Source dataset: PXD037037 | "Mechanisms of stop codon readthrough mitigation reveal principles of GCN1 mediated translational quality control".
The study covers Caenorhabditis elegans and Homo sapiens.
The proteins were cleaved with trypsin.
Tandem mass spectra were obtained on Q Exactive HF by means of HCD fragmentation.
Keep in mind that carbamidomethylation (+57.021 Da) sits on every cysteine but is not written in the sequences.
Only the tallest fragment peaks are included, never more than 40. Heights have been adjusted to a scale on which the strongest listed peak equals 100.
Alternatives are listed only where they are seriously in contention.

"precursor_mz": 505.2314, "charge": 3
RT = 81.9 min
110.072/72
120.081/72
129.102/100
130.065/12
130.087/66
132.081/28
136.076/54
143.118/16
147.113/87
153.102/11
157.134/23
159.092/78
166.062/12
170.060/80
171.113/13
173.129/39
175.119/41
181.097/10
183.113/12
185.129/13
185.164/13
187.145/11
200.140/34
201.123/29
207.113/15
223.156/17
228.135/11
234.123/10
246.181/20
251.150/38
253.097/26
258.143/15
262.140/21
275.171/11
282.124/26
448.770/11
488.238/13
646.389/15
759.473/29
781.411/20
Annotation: y1 +K 147.113, y2 +V 246.181, y3^2+ +V 173.129, y1-18 129.102, y1-17 130.087, imm. H 110.072, imm. F 120.081, imm. Y 136.076, imm. W 159.092
Proposed sequence: WM(ox)SFGDHEYVVK (prob. 90%)
Modifications: oxidation on M2; Calculated monoisotopic mass: 1512.6708 Da; Protein match: Succinate--CoA ligase [GDP-forming] subunit beta, mitochondrial (sucg-1, P53589); Species: Caenorhabditis elegans